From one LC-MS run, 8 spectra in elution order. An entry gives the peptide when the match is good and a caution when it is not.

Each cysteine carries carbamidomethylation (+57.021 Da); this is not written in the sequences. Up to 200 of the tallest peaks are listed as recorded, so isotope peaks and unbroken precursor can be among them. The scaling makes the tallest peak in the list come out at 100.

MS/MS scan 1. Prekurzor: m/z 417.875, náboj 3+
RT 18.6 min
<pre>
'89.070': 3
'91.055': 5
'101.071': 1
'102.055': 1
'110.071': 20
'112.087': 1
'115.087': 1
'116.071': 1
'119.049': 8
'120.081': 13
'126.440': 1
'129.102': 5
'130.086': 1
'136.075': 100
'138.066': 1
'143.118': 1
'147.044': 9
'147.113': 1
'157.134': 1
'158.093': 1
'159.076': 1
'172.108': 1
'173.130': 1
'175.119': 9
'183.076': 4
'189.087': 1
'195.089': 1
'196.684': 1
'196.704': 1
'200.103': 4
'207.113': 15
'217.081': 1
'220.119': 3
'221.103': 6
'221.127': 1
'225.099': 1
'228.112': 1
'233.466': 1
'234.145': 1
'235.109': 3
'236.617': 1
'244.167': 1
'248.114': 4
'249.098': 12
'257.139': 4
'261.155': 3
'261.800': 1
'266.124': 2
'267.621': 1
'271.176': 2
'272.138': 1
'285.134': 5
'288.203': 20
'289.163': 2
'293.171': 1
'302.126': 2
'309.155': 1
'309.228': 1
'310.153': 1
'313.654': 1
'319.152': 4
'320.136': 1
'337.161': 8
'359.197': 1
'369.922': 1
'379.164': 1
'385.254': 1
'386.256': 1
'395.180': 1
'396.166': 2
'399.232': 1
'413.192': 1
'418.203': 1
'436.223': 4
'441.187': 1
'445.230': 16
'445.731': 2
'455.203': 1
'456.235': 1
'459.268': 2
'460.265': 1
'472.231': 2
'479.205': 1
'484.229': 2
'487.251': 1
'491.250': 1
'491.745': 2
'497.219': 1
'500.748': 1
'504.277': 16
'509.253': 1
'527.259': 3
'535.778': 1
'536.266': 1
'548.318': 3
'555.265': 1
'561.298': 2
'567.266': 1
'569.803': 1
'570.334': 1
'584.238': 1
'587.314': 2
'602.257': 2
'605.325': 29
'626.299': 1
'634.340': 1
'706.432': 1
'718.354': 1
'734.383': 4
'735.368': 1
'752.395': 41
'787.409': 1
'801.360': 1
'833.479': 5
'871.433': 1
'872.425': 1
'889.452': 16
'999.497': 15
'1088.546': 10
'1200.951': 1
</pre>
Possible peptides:
* YAQHFTSELR (confidence 0.99)
PTMs: none; Protein: S-adenosyl-L-methionine-dependent methyltransferase (SMACR_09840, A0A8S8Z961)
Identified fragments:
101.07  immonium Q
102.06  immonium E
110.07  immonium H
112.09  immonium R-NH3
120.08  immonium F
136.08  immonium Y
158.09  y1-NH3
172.11  AQ-CO internal
175.12  y1
189.09  TS internal
200.10  AQ internal
207.11  a2
217.08  SE internal
235.11  b2
257.14  HF-CO internal
266.12  QH internal
271.18  y2-NH3
285.13  HF internal
288.20  y2
337.16  AQH internal
399.23  y3-H2O
413.19  QHF internal
436.22  y7-H2O^2+
445.23  y7^2+
445.73  y7^2+ isotope
484.23  AQHF internal
487.25  y4-NH3
500.75  y8-NH3^2+
504.28  y4
536.27  y9-NH3^2+
587.31  y5-H2O
605.33  y5
734.38  y6-H2O
735.37  y6-NH3
752.40  y6
872.43  y7-NH3
889.45  y7
999.50  y8-H2O
1088.55  y9

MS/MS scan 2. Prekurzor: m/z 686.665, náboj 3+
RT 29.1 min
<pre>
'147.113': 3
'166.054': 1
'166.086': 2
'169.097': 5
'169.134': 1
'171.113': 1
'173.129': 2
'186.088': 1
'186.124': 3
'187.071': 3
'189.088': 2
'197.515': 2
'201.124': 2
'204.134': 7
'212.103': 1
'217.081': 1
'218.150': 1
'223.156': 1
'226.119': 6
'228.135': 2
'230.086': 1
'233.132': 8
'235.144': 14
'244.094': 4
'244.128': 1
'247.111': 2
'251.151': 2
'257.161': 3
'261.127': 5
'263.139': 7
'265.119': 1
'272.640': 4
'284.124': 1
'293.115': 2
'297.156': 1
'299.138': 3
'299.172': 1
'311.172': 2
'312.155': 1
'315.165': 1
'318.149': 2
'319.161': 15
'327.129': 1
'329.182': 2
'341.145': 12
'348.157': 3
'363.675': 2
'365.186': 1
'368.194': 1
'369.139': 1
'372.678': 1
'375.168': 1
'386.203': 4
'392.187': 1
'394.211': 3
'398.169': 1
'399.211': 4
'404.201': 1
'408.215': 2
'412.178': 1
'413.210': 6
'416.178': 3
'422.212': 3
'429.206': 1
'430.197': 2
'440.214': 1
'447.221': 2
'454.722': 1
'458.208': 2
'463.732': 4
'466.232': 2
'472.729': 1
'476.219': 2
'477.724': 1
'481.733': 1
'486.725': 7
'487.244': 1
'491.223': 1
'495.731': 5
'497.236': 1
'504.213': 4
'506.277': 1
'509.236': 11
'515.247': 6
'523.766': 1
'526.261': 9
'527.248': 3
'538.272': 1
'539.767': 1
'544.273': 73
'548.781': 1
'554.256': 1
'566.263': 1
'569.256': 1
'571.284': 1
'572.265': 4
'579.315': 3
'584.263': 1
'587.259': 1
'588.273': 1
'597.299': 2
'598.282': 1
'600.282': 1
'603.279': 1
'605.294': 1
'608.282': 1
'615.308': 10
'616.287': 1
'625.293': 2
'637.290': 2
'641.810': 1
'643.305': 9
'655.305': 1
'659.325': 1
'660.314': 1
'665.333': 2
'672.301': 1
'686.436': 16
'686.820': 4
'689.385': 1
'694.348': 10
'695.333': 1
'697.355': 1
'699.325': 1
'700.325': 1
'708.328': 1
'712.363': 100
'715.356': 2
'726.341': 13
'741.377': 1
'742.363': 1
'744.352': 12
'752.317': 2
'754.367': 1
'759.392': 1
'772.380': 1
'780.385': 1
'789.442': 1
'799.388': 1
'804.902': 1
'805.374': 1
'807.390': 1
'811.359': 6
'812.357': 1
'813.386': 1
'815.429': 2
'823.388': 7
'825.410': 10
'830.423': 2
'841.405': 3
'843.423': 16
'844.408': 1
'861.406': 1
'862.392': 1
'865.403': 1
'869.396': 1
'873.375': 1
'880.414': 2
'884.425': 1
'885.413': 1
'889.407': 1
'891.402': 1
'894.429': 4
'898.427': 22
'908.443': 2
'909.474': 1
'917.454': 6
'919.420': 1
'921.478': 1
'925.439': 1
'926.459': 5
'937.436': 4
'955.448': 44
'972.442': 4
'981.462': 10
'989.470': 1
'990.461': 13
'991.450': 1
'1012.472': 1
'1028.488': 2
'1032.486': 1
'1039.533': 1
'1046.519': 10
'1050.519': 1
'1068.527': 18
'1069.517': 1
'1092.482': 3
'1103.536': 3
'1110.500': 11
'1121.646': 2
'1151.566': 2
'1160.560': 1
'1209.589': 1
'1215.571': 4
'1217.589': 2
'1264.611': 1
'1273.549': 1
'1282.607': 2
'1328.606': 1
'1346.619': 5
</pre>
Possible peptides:
* AGKEEGATVM[Oxidation]LGGEPAPQN[Deamidated]GK (confidence 0.99)
PTMs: oxidation on M10 and deamidation on N19; Protein: aldehyde dehydrogenase (NAD(+)) (SMACR_06449, A0A8S8ZH80)
Identified fragments:
147.11  y1
169.10  PA internal
171.11  LG internal
173.13  TV-CO internal
186.12  y2-H2O
187.07  EG internal
201.12  TV internal
204.13  y2
226.12  PQ internal
228.14  LGG internal
233.13  M[Oxidation]L-CO internal
244.09  QN[Deamidated] internal
247.11  VM[Oxidation] internal
257.16  b3
261.13  M[Oxidation]L internal
272.64  y5^2+
284.12  GEP internal
297.16  APQ internal
315.17  GKE internal
318.15  M[Oxidation]LG internal
319.16  y3
329.18  GATV internal
341.15  PQN[Deamidated] internal
348.16  TVM[Oxidation] internal
363.68  b8-H2O^2+
368.19  b4-H2O
372.68  b8^2+
375.17  M[Oxidation]LGG internal
386.20  b4
394.21  PAPQ internal
398.17  PQN[Deamidated]G internal
413.21  b9-H2O^2+
422.21  b9^2+
429.21  y4-H2O
430.20  y4-NH3
447.22  y4
486.73  b10-H2O^2+
495.73  b10^2+
497.24  b5-H2O
509.24  PAPQN[Deamidated] internal
515.25  b5
526.26  y11-NH3^2+
527.25  y5-NH3
544.27  y5
554.26  b6-H2O
572.27  b6
598.28  y6-NH3
600.28  b13-H2O^2+
608.28  y12^2+
615.31  y6
625.29  b7-H2O
643.31  b7
665.33  precursor-CH4SO^3+
695.33  y7-NH3
712.36  y7
726.34  b8-H2O
744.35  b8
772.38  y16^2+
815.43  a9
823.39  y8-H2O
825.41  b9-H2O
841.41  y8
843.42  b9
861.41  b18-H2O^2+
880.41  y9-H2O
898.43  y9
919.42  b19-NH3^2+
926.46  b10-CH4SO
937.44  y10-H2O
955.45  y10
972.44  b10-H2O
990.46  b10
1050.52  y11-H2O
1068.53  y11
1103.54  b11
1151.57  y12-CH4SO
1160.56  b12
1215.57  y12
1217.59  b13
1328.61  b14-H2O
1346.62  b14

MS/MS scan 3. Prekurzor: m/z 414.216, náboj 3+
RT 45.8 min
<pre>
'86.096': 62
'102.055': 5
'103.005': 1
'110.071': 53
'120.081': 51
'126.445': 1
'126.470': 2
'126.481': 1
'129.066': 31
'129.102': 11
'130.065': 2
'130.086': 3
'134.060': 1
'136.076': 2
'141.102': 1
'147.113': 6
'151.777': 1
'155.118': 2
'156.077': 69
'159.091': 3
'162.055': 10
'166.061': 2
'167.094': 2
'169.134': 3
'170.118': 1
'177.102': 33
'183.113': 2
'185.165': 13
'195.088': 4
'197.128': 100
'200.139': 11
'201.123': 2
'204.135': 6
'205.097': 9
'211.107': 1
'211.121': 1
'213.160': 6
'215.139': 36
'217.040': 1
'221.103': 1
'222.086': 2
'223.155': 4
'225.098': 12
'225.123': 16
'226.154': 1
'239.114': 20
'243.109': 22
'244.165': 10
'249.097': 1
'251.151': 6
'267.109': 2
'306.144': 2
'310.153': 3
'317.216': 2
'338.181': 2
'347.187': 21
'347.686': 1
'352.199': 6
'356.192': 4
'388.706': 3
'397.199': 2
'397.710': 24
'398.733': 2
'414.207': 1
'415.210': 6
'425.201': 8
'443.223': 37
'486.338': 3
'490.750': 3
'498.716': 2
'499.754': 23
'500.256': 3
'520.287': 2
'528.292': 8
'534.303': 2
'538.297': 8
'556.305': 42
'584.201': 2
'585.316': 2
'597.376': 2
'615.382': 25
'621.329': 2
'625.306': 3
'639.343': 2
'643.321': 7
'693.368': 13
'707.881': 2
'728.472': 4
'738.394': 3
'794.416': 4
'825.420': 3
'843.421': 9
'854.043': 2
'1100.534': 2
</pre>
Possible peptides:
* EIGFTHISLSH (confidence 0.99)
PTMs: none; Protein: 5-oxoprolinase (SMACR_03136, A0A8S8ZXX1)
Identified fragments:
86.10  immonium L/I
102.06  a1
110.07  immonium H
120.08  immonium F
156.08  y1
177.10  GF-CO internal
183.11  IS-H2O internal
201.12  IS internal
205.10  GF internal
215.14  a2
221.10  TH-H2O internal
223.16  HI-CO internal
225.10  y2-H2O
225.12  b2-H2O
239.11  TH internal
243.11  y2
251.15  HI internal
306.14  GFT internal
338.18  y3-H2O
347.19  y6^2+
347.69  y6^2+ isotope
352.20  THI internal
356.19  y3
388.71  y7-H2O^2+
397.71  y7^2+
443.22  y4
490.75  y9-H2O^2+
499.75  y9^2+
500.26  y9^2+ isotope
538.30  y5-H2O
556.31  y5
693.37  y6
794.42  y7

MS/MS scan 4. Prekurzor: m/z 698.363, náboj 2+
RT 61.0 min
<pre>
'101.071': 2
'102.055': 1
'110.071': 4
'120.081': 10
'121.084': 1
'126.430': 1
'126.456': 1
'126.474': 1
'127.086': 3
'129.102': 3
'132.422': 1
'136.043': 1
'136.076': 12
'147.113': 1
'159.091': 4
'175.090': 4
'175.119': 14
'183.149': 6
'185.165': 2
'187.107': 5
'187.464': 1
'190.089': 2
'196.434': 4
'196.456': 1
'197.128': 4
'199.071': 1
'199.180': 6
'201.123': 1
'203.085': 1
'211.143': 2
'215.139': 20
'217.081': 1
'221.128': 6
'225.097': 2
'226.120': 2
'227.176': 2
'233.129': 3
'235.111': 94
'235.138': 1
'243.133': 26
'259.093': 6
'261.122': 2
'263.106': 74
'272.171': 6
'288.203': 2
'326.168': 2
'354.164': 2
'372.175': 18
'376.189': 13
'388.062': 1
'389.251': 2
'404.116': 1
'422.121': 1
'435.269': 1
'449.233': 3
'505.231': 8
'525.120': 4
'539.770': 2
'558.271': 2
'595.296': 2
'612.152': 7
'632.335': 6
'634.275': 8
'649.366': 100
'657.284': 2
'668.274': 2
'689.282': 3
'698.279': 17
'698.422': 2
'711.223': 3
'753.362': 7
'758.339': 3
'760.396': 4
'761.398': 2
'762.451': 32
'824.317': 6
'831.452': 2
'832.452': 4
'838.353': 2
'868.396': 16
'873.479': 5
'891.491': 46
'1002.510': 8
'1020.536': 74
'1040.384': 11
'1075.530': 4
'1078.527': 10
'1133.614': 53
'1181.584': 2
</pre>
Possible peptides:
* M[Dioxidation]VIEEIPYTLR (confidence 0.80)
Identified fragments:
102.06  immonium E
136.04  a1
136.08  immonium Y
175.12  y1
183.15  IP-CO internal
197.13  TL-H2O internal
211.14  IP internal
215.14  TL internal
233.13  PY-CO internal
235.11  a2
243.13  IE internal
259.09  EE internal
261.12  PY internal
263.11  b2
288.20  y2
354.16  IEE-H2O internal
372.18  IEE internal
376.19  b3
389.25  y3
505.23  b4
632.34  y5-NH3
634.28  b5
649.37  y5
762.45  y6
873.48  y7-H2O
891.49  y7
1020.54  y8
1133.61  y9

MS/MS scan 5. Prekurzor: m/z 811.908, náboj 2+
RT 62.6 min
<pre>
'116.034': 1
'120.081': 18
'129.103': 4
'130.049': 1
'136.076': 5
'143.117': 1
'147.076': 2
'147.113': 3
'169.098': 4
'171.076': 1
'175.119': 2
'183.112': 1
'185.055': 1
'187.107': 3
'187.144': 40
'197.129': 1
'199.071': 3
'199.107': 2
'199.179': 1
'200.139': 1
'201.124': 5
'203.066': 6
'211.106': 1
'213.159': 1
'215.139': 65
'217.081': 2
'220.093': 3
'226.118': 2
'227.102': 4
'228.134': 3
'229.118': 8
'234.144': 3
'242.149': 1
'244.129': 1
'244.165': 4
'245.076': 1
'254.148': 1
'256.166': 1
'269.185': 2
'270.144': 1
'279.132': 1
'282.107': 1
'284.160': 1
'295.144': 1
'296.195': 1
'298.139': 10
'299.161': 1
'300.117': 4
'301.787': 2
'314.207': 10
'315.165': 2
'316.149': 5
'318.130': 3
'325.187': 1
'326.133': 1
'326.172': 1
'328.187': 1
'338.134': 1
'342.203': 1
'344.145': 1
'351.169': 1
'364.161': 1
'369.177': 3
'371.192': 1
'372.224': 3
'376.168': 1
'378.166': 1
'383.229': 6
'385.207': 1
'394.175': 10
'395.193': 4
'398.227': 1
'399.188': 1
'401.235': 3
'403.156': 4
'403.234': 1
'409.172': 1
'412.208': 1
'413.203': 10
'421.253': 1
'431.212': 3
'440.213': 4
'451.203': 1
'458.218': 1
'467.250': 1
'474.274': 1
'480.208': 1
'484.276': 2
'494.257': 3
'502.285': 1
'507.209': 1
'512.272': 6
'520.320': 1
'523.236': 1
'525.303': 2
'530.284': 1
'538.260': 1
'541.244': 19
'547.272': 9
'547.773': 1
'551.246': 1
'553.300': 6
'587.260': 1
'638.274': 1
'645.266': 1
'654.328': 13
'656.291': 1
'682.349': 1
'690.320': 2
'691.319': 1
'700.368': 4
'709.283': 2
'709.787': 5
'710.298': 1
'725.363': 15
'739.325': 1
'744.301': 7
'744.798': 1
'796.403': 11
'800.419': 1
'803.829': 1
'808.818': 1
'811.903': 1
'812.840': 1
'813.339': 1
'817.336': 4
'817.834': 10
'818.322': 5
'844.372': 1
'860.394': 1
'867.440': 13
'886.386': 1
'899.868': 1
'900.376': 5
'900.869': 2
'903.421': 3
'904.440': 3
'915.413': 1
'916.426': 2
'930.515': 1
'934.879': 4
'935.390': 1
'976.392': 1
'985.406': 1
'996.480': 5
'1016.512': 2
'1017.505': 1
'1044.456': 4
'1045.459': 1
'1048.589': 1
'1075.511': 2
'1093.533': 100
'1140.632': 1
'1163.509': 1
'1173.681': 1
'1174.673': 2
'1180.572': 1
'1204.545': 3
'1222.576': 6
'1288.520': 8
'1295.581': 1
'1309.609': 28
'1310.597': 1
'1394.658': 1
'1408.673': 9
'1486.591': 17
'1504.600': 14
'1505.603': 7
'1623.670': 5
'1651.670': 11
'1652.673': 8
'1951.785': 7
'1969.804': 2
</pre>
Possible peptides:
* TLVSEPEAAALFCSK (confidence 0.99)
PTMs: only the fixed ones; Protein: Uncharacterized protein (SMACR_01267, A0A8S9A063)
Identified fragments:
120.08  immonium F
129.10  y1-H2O
147.11  y1
169.10  VS-H2O internal
187.11  VS internal
187.14  a2
197.13  b2-H2O
199.07  SE-H2O internal
199.11  EP-CO internal
213.16  LV internal
215.14  b2
217.08  SE internal
227.10  EP internal
234.14  y2
256.17  AAL internal
296.20  b3-H2O
298.14  PEA internal
314.21  b3
316.15  VSE internal
369.18  PEAA internal
376.17  y3-H2O
383.23  b4-H2O
394.18  y3
401.24  b4
403.23  AALF internal
413.20  VSEP internal
440.21  PEAAA internal
502.29  a5
512.27  b5-H2O
523.24  y4-H2O
530.28  b5
538.26  y10-H2O^2+
541.24  y4
547.27  y10^2+
547.77  y10^2+ isotope
553.30  PEAAAL internal
654.33  y5
725.36  y6
796.40  y7
811.90  precursor^2+
867.44  y8
996.48  y9
1093.53  y10
1222.58  y11
1309.61  y12
1408.67  y13

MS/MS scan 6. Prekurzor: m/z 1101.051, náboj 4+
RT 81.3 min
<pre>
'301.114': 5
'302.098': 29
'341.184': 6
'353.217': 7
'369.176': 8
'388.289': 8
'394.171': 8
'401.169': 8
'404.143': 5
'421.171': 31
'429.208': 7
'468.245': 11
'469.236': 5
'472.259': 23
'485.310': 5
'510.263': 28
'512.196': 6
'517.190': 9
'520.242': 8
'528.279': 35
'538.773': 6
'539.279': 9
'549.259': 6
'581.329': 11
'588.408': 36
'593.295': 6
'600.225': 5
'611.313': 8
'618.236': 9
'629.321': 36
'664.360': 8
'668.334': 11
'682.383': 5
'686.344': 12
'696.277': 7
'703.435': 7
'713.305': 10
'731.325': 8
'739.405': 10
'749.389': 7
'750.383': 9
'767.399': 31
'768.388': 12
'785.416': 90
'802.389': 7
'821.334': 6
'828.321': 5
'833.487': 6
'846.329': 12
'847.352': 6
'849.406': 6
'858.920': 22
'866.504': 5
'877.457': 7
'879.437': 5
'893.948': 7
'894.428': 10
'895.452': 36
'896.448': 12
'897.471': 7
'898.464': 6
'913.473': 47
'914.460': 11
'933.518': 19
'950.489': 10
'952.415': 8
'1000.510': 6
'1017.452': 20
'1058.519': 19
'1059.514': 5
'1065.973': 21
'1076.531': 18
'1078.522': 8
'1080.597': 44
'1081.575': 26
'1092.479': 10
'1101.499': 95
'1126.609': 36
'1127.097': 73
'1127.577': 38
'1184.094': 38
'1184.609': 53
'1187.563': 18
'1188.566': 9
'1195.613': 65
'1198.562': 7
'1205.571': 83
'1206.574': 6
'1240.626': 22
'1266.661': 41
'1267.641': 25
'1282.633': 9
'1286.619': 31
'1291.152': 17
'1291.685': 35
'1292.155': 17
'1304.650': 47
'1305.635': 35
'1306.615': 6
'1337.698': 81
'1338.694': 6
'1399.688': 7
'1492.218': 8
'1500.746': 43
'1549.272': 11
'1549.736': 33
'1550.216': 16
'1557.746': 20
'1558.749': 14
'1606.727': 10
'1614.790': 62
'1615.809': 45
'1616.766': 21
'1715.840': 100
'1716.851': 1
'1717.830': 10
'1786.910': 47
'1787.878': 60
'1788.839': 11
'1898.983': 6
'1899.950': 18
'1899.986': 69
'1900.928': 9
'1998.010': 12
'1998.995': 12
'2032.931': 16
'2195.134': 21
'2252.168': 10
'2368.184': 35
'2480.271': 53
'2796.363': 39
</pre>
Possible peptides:
* EGNKVTGVQYEVNGESQTLDGPVVLATGGYAADFTEDSLLKK picked at isotope +1 (confidence 0.90)
PTMs: none
Identified fragments:
301.11  b3
353.22  GPVV internal
369.18  DGPV internal
388.29  y3
421.17  QYE internal
429.21  b4
510.26  b5-H2O
520.24  VQYE internal
528.28  b5
538.77  b10^2+
539.28  b10^2+ isotope
588.41  y5
611.31  b6-H2O
629.32  b6
668.33  b7-H2O
686.34  b7
703.44  y6
767.40  b8-H2O
768.39  b8-NH3
785.42  b8
849.41  y16-H2O^2+
893.95  y17^2+
895.45  b9-H2O
896.45  b9-H2O isotope
913.47  b9
933.52  y8
950.49  y18^2+
952.42  b18-NH3^2+
1058.52  b10-H2O
1059.51  b10-H2O isotope
1076.53  b10
1080.60  y9
1126.61  y22^2+
1184.09  y23^2+
1187.56  b11-H2O
1188.57  b11-H2O isotope
1195.61  y10
1205.57  b11
1206.57  b11 isotope
1240.63  y24^2+
1266.66  y11
1282.63  y25-NH3^2+
1286.62  b12-H2O
1291.15  y25^2+
1304.65  b12
1337.70  y12
1338.69  y12 isotope
1500.75  y13
1557.75  y14
1558.75  y14 isotope
1614.79  y15
1715.84  y16
1716.85  y16 isotope
1786.91  y17
1899.99  y18
2195.13  y21
2252.17  y22
2480.27  y24

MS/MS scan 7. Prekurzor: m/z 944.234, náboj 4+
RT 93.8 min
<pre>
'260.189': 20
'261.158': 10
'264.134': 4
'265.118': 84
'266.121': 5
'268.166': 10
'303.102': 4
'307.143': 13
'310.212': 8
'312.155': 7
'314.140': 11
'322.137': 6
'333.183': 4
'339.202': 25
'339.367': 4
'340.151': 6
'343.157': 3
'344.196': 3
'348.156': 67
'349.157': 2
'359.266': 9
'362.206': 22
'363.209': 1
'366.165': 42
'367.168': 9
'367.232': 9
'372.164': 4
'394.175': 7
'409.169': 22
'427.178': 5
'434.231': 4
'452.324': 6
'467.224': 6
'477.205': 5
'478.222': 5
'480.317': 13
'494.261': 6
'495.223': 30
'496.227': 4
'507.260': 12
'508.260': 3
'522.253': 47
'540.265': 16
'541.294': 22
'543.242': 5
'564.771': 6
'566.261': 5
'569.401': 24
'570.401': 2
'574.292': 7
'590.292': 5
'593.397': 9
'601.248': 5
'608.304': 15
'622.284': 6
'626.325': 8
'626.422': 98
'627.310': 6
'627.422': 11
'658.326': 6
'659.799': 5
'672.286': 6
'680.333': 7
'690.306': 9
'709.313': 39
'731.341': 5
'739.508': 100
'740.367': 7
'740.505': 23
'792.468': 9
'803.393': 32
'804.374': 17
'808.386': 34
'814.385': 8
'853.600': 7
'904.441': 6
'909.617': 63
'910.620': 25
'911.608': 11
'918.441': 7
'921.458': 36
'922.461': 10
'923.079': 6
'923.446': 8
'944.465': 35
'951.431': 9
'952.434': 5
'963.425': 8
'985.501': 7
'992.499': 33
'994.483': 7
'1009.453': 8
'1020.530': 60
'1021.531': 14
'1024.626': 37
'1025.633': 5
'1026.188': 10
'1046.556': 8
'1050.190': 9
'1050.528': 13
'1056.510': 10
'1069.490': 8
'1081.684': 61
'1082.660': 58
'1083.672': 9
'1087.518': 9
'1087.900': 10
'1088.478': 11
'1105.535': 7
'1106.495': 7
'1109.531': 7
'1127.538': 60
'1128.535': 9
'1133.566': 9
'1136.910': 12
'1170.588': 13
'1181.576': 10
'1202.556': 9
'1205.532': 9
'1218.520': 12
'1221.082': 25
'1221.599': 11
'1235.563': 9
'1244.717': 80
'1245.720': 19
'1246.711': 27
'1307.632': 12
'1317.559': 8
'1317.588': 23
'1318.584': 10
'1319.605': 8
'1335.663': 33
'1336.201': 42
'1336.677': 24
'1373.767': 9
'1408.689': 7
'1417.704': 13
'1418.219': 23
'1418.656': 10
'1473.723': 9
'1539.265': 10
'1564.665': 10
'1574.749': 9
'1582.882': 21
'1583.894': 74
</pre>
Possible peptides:
* TYTFLANQYGTAW[Trp->Kynurenin]YHSHFPLQYGNGILGPIVIK (confidence 0.30)
Identified fragments:
265.12  b2
266.12  b2 isotope
268.17  LGP internal
310.21  PIV internal
322.14  YGT internal
339.20  PLQ internal
344.20  TFL-H2O internal
348.16  b3-H2O
349.16  b3-H2O isotope
359.27  y3
362.21  TFL internal
363.21  TFL internal isotope
366.17  b3
367.17  b3 isotope
367.23  GPIV internal
372.16  SHF internal
477.21  ANQY internal
495.22  b4-H2O
496.23  b4-H2O isotope
569.40  y5
570.40  y5 isotope
608.30  b5-H2O
626.33  b5
626.42  y6
627.42  y6 isotope
739.51  y7
740.51  y7 isotope
909.62  y9
910.62  y9 isotope
921.46  b8-H2O
922.46  b8-H2O isotope
1050.19  y28^3+
1050.53  y28^3+ isotope
1087.90  y29^3+
1088.48  b18-NH3^2+
1136.91  y30^3+
1170.59  y31^3+
1473.72  y26-NH3^2+
1539.27  y27^2+
1574.75  b27^2+

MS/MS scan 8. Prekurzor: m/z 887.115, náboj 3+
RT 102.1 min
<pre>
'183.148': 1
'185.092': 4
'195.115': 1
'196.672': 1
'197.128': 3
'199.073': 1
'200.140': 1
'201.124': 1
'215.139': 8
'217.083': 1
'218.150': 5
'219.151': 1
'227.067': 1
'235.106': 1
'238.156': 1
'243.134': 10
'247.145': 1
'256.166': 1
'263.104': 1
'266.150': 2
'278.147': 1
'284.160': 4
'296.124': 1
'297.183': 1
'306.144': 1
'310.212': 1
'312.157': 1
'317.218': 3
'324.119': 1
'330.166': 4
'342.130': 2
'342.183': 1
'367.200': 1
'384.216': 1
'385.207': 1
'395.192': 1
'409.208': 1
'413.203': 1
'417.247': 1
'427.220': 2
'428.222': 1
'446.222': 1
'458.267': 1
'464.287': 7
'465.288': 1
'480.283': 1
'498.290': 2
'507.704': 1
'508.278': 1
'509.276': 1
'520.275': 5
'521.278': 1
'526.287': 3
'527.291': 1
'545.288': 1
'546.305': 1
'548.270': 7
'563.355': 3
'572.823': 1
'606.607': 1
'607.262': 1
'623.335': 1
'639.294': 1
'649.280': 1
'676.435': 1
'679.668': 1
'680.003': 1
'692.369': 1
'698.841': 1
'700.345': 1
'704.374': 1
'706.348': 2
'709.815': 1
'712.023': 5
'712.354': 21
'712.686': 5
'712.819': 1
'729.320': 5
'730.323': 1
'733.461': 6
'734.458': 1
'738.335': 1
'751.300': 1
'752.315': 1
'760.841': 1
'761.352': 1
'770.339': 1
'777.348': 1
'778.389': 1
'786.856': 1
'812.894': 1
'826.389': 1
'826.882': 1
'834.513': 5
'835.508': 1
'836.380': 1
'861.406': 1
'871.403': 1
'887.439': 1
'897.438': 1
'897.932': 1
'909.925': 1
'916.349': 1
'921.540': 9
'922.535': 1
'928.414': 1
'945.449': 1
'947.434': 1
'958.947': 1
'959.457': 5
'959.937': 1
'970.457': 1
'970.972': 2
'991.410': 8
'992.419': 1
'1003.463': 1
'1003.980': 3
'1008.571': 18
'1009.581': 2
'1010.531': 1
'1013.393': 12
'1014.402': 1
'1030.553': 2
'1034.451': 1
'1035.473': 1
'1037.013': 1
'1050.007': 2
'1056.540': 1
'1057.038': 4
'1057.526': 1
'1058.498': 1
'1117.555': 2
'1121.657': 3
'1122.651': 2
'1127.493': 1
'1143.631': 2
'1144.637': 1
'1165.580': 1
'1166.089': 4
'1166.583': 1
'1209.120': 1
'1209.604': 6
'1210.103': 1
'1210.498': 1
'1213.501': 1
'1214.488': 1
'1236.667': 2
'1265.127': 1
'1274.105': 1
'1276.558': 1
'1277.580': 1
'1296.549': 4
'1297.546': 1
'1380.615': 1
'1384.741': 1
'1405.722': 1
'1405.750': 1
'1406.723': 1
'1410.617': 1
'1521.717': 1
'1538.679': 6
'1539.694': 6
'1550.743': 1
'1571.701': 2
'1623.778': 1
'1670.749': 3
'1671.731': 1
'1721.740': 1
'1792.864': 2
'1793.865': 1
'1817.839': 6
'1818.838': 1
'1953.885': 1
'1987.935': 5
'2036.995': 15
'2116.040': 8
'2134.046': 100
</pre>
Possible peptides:
* LESPVPPFGGTGDFDISSTGLVFVAK with a sodium ion in place of a proton (+21.982 Da); the site is not settled (confidence 0.90)
Protein: Dipeptidyl-peptidase V (SMACR_04565, A0A8S9A5Q7)
Identified fragments:
185.09  SP internal
195.12  PP internal
197.13  PV internal
199.07  ES-H2O internal
200.14  y2-H2O
201.12  y2-NH3
215.14  a2
217.08  ES internal
218.15  y2
219.15  VF-CO internal
235.11  FD-CO internal
243.13  b2
247.15  VF internal
263.10  FD internal
266.15  SPV-H2O internal
284.16  SPV internal
312.16  b3-H2O
317.22  y3
330.17  b3
342.18  PPF internal
409.21  b4-H2O
413.20  ESPV internal
417.25  GLVF internal
427.22  b4
428.22  b4 isotope
464.29  y4
465.29  y4 isotope
498.29  a5
508.28  b5-H2O
509.28  b5-H2O isotope
526.29  b5
527.29  b5 isotope
563.36  y5
623.34  b6
676.44  y6
733.46  y7
834.51  y8
921.54  y9
1008.57  y10
1009.58  y10 isotope
1121.66  y11
1122.65  y11 isotope
1165.58  y23^2+
1538.68  b15
1539.69  b15 isotope
1792.86  y18
1793.87  y18 isotope
2037.00  y20
2116.04  y21-H2O
2134.05  y21

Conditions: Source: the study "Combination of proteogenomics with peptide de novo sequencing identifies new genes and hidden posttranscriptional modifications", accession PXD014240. Organism: Sordaria macrospora. Sample details: strain: R19027 (wild type); genotype: wild type; genome: PRJNA391581; material: mycelium; time: 7 days; medium: BMM liquid medium; method: trypsin digestion, pH 8. Peptides were produced with trypsin as the protease.